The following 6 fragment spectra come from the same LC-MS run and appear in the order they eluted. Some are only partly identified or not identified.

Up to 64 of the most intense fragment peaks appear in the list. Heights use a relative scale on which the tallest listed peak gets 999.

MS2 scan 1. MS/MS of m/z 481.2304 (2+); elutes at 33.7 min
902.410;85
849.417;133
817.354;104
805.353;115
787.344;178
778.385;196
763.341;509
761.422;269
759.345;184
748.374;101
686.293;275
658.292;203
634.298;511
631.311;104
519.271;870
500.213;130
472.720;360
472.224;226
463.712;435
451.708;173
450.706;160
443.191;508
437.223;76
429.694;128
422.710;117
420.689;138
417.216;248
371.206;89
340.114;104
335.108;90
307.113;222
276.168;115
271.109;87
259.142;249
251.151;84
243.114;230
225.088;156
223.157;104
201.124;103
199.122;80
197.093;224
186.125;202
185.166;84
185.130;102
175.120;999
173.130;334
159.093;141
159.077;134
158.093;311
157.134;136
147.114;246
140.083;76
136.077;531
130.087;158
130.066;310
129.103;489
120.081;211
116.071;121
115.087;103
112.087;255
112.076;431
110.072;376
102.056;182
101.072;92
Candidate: [Acetyl]-REDGWTR 0.85
Fragment ions:
902.410;85 = n/a
849.417;133 = n/a
817.354;104 = n/a
805.353;115 = n/a
787.344;178 = b6
778.385;196 = n/a
763.341;509 = y6
761.422;269 = n/a
759.345;184 = a6
748.374;101 = n/a
686.293;275 = b5
658.292;203 = n/a
634.298;511 = y5
631.311;104 = n/a
519.271;870 = y4
500.213;130 = b4
472.720;360 = parent-17(2+)
472.224;226 = parent-18(2+)
463.712;435 = n/a
451.708;173 = n/a
450.706;160 = n/a
443.191;508 = b3
437.223;76 = n/a
429.694;128 = n/a
422.710;117 = n/a
420.689;138 = n/a
417.216;248 = n/a
371.206;89 = n/a
340.114;104 = n/a
335.108;90 = n/a
307.113;222 = n/a
276.168;115 = y2
271.109;87 = n/a
259.142;249 = y2-17
251.151;84 = n/a
243.114;230 = n/a
225.088;156 = n/a
223.157;104 = n/a
201.124;103 = n/a
199.122;80 = b1
197.093;224 = n/a
186.125;202 = n/a
185.166;84 = n/a
185.130;102 = n/a
175.120;999 = y1
173.130;334 = n/a
159.093;141 = imm. W
159.077;134 = n/a
158.093;311 = y1-17
157.134;136 = n/a
147.114;246 = n/a
140.083;76 = n/a
136.077;531 = n/a
130.087;158 = n/a
130.066;310 = n/a
129.103;489 = n/a
120.081;211 = n/a
116.071;121 = n/a
115.087;103 = n/a
112.087;255 = imm. R-17
112.076;431 = n/a
110.072;376 = n/a
102.056;182 = imm. E
101.072;92 = n/a

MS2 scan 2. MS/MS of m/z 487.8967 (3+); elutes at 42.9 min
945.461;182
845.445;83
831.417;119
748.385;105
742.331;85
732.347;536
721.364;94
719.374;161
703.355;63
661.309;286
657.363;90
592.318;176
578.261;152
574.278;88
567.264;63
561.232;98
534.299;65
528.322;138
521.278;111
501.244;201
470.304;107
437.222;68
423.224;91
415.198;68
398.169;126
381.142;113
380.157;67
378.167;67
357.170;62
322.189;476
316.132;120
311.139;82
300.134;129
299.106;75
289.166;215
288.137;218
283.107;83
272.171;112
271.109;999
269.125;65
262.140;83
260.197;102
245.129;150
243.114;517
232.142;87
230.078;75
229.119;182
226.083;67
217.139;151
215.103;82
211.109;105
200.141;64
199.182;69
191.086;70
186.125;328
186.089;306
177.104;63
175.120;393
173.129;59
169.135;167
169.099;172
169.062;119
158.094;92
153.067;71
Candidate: DNK[Carbamidomethyl]YYEANM[Oxidation]IK 0.35
Fragment ions:
945.461;182 = n/a
845.445;83 = n/a
831.417;119 = n/a
748.385;105 = n/a
742.331;85 = n/a
732.347;536 = n/a
721.364;94 = y6
719.374;161 = n/a
703.355;63 = y6-18
661.309;286 = n/a
657.363;90 = y6-64
592.318;176 = y5
578.261;152 = b4
574.278;88 = n/a
567.264;63 = n/a
561.232;98 = b4-17
534.299;65 = n/a
528.322;138 = y5-64
521.278;111 = y4
501.244;201 = n/a
470.304;107 = n/a
437.222;68 = n/a
423.224;91 = n/a
415.198;68 = b3
398.169;126 = b3-17
381.142;113 = n/a
380.157;67 = n/a
378.167;67 = n/a
357.170;62 = n/a
322.189;476 = n/a
316.132;120 = n/a
311.139;82 = n/a
300.134;129 = n/a
299.106;75 = n/a
289.166;215 = n/a
288.137;218 = n/a
283.107;83 = n/a
272.171;112 = n/a
271.109;999 = n/a
269.125;65 = n/a
262.140;83 = n/a
260.197;102 = y2
245.129;150 = n/a
243.114;517 = n/a
232.142;87 = n/a
230.078;75 = b2
229.119;182 = n/a
226.083;67 = n/a
217.139;151 = n/a
215.103;82 = n/a
211.109;105 = n/a
200.141;64 = n/a
199.182;69 = n/a
191.086;70 = n/a
186.125;328 = n/a
186.089;306 = n/a
177.104;63 = n/a
175.120;393 = n/a
173.129;59 = n/a
169.135;167 = n/a
169.099;172 = n/a
169.062;119 = n/a
158.094;92 = n/a
153.067;71 = n/a

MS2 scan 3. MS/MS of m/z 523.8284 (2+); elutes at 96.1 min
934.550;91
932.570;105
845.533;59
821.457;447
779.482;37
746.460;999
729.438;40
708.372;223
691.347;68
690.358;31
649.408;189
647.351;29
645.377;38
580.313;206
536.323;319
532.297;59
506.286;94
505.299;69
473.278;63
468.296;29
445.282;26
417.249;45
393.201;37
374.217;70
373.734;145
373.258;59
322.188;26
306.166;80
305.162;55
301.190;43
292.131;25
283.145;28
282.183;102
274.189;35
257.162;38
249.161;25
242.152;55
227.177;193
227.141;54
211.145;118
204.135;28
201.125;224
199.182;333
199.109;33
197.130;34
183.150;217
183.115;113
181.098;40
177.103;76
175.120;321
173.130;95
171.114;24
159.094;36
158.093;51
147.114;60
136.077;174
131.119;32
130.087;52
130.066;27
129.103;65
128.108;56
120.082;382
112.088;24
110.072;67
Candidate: LSVPLYVVR at M+1 0.99
Fragment ions:
934.550;91 = n/a
932.570;105 = y8
845.533;59 = y7
821.457;447 = n/a
779.482;37 = n/a
746.460;999 = y6
729.438;40 = y6-17
708.372;223 = n/a
691.347;68 = n/a
690.358;31 = n/a
649.408;189 = y5
647.351;29 = n/a
645.377;38 = n/a
580.313;206 = n/a
536.323;319 = y4
532.297;59 = n/a
506.286;94 = n/a
505.299;69 = n/a
473.278;63 = internal-VPLY
468.296;29 = n/a
445.282;26 = n/a
417.249;45 = n/a
393.201;37 = n/a
374.217;70 = n/a
373.734;145 = y6(2+)
373.258;59 = y3
322.188;26 = n/a
306.166;80 = n/a
305.162;55 = n/a
301.190;43 = n/a
292.131;25 = n/a
283.145;28 = n/a
282.183;102 = b3-18
274.189;35 = y2
257.162;38 = y2-17
249.161;25 = n/a
242.152;55 = n/a
227.177;193 = n/a
227.141;54 = n/a
211.145;118 = internal-PL
204.135;28 = n/a
201.125;224 = b2
199.182;333 = n/a
199.109;33 = n/a
197.130;34 = internal-VP
183.150;217 = internal-PL-28
183.115;113 = b2-18
181.098;40 = n/a
177.103;76 = n/a
175.120;321 = y1
173.130;95 = a2
171.114;24 = n/a
159.094;36 = n/a
158.093;51 = y1-17
147.114;60 = n/a
136.077;174 = imm. Y
131.119;32 = n/a
130.087;52 = n/a
130.066;27 = n/a
129.103;65 = n/a
128.108;56 = n/a
120.082;382 = n/a
112.088;24 = imm. R-17
110.072;67 = n/a

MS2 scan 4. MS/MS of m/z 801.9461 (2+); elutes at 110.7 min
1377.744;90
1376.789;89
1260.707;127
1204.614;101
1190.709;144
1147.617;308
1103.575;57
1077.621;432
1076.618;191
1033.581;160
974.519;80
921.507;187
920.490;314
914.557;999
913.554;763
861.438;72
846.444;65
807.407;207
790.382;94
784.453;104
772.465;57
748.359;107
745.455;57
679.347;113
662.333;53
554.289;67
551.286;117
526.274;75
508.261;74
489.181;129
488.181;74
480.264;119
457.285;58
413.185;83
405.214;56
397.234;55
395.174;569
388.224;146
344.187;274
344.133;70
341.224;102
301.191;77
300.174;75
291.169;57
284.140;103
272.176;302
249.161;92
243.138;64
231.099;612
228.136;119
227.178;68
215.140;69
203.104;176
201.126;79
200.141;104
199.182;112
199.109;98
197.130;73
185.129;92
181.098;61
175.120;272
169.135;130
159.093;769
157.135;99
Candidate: EPWLYPAATTALIR at M+1 0.75
Fragment ions:
1377.744;90 = n/a
1376.789;89 = n/a
1260.707;127 = n/a
1204.614;101 = n/a
1190.709;144 = n/a
1147.617;308 = n/a
1103.575;57 = n/a
1077.621;432 = y10+i
1076.618;191 = y10
1033.581;160 = n/a
974.519;80 = n/a
921.507;187 = n/a
920.490;314 = n/a
914.557;999 = y9+i
913.554;763 = y9
861.438;72 = n/a
846.444;65 = n/a
807.407;207 = n/a
790.382;94 = n/a
784.453;104 = n/a
772.465;57 = n/a
748.359;107 = n/a
745.455;57 = y7
679.347;113 = n/a
662.333;53 = n/a
554.289;67 = n/a
551.286;117 = n/a
526.274;75 = b4
508.261;74 = b4-18
489.181;129 = n/a
488.181;74 = n/a
480.264;119 = n/a
457.285;58 = y9(2+)
413.185;83 = b3
405.214;56 = n/a
397.234;55 = n/a
395.174;569 = b3-18
388.224;146 = n/a
344.187;274 = n/a
344.133;70 = n/a
341.224;102 = n/a
301.191;77 = n/a
300.174;75 = n/a
291.169;57 = n/a
284.140;103 = n/a
272.176;302 = n/a
249.161;92 = n/a
243.138;64 = n/a
231.099;612 = n/a
228.136;119 = n/a
227.178;68 = n/a
215.140;69 = n/a
203.104;176 = n/a
201.126;79 = n/a
200.141;104 = n/a
199.182;112 = n/a
199.109;98 = a2
197.130;73 = n/a
185.129;92 = n/a
181.098;61 = n/a
175.120;272 = y1
169.135;130 = n/a
159.093;769 = imm. W
157.135;99 = n/a

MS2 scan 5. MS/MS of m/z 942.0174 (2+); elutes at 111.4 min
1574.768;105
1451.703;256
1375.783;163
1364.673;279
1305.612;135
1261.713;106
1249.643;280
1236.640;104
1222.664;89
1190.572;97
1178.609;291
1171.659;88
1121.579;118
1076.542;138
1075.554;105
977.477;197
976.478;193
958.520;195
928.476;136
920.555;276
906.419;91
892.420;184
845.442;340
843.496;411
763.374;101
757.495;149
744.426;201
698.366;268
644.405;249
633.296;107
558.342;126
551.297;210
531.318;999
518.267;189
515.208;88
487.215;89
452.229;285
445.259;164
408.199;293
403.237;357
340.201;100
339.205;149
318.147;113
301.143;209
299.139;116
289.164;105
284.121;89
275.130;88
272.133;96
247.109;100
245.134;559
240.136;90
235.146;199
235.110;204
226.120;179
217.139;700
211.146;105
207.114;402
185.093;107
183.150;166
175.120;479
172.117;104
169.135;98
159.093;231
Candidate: MIYVNNNLYLLPSSLK at M+1 0.99
Fragment ions:
1574.768;105 = n/a
1451.703;256 = n/a
1375.783;163 = y12
1364.673;279 = n/a
1305.612;135 = n/a
1261.713;106 = y11
1249.643;280 = n/a
1236.640;104 = n/a
1222.664;89 = n/a
1190.572;97 = n/a
1178.609;291 = n/a
1171.659;88 = n/a
1121.579;118 = n/a
1076.542;138 = n/a
1075.554;105 = n/a
977.477;197 = n/a
976.478;193 = n/a
958.520;195 = n/a
928.476;136 = n/a
920.555;276 = y8
906.419;91 = n/a
892.420;184 = n/a
845.442;340 = n/a
843.496;411 = n/a
763.374;101 = n/a
757.495;149 = y7
744.426;201 = n/a
698.366;268 = n/a
644.405;249 = y6
633.296;107 = n/a
558.342;126 = n/a
551.297;210 = n/a
531.318;999 = y5
518.267;189 = n/a
515.208;88 = n/a
487.215;89 = n/a
452.229;285 = n/a
445.259;164 = n/a
408.199;293 = b3
403.237;357 = n/a
340.201;100 = n/a
339.205;149 = n/a
318.147;113 = n/a
301.143;209 = n/a
299.139;116 = n/a
289.164;105 = n/a
284.121;89 = n/a
275.130;88 = n/a
272.133;96 = n/a
247.109;100 = n/a
245.134;559 = b2
240.136;90 = n/a
235.146;199 = n/a
235.110;204 = n/a
226.120;179 = n/a
217.139;700 = a2
211.146;105 = n/a
207.114;402 = n/a
185.093;107 = n/a
183.150;166 = n/a
175.120;479 = n/a
172.117;104 = n/a
169.135;98 = n/a
159.093;231 = n/a

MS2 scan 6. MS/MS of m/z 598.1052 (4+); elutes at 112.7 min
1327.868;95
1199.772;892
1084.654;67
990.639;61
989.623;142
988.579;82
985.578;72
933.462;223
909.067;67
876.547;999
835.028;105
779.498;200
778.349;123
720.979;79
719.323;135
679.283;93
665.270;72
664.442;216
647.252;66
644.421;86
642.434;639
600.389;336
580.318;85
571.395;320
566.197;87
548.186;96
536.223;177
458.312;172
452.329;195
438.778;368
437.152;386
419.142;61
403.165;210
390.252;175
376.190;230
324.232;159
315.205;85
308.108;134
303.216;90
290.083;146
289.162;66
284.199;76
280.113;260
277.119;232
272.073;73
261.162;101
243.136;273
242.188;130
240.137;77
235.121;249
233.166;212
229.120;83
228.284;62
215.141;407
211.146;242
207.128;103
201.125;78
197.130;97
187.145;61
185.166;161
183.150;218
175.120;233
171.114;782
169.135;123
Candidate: AVLEC[Carbamidomethyl]FEVIKPILPHAIALVR at M+1 0.99
Fragment ions:
1327.868;95 = y12
1199.772;892 = y11
1084.654;67 = n/a
990.639;61 = n/a
989.623;142 = y9
988.579;82 = y17(2+)
985.578;72 = n/a
933.462;223 = n/a
909.067;67 = n/a
876.547;999 = y8
835.028;105 = y15(2+)
779.498;200 = y7
778.349;123 = n/a
720.979;79 = y13(2+)
719.323;135 = n/a
679.283;93 = n/a
665.270;72 = n/a
664.442;216 = y12(2+)
647.252;66 = n/a
644.421;86 = n/a
642.434;639 = y6
600.389;336 = y11(2+)
580.318;85 = n/a
571.395;320 = y5
566.197;87 = internal-EC[Carbamidomethyl]FE
548.186;96 = n/a
536.223;177 = internal-C[Carbamidomethyl]FEV
458.312;172 = y4
452.329;195 = internal-IKPI
438.778;368 = y8(2+)
437.152;386 = internal-EC[Carbamidomethyl]F
419.142;61 = internal-EC[Carbamidomethyl]F-18
403.165;210 = internal-LEC[Carbamidomethyl]
390.252;175 = y7(2+)
376.190;230 = internal-FEV
324.232;159 = internal-PIL
315.205;85 = n/a
308.108;134 = internal-C[Carbamidomethyl]F
303.216;90 = n/a
290.083;146 = internal-EC[Carbamidomethyl]
289.162;66 = n/a
284.199;76 = b3
280.113;260 = internal-C[Carbamidomethyl]F-28
277.119;232 = internal-FE
272.073;73 = internal-EC[Carbamidomethyl]-18
261.162;101 = n/a
243.136;273 = internal-LE
242.188;130 = internal-IK
240.137;77 = n/a
235.121;249 = internal-PH
233.166;212 = n/a
229.120;83 = internal-EV
228.284;62 = n/a
215.141;407 = internal-LE-28
211.146;242 = internal-PI
207.128;103 = n/a
201.125;78 = internal-EV-28
197.130;97 = n/a
187.145;61 = n/a
185.166;161 = n/a
183.150;218 = internal-PI-28
175.120;233 = y1
171.114;782 = b2
169.135;123 = n/a

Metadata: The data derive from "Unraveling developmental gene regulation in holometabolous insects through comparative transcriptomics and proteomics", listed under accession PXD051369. Material from Bombyx mori was analysed. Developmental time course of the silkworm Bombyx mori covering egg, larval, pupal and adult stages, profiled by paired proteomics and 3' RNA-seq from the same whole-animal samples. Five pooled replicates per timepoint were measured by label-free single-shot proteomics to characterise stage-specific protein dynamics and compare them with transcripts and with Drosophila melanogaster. Sample details: material: whole animal; time: egg, freshly laid (white); stage: egg. The protein sample was treated with trypsin for digestion. Note that the data were acquired on Orbitrap Exploris 480 with HCD fragmentation.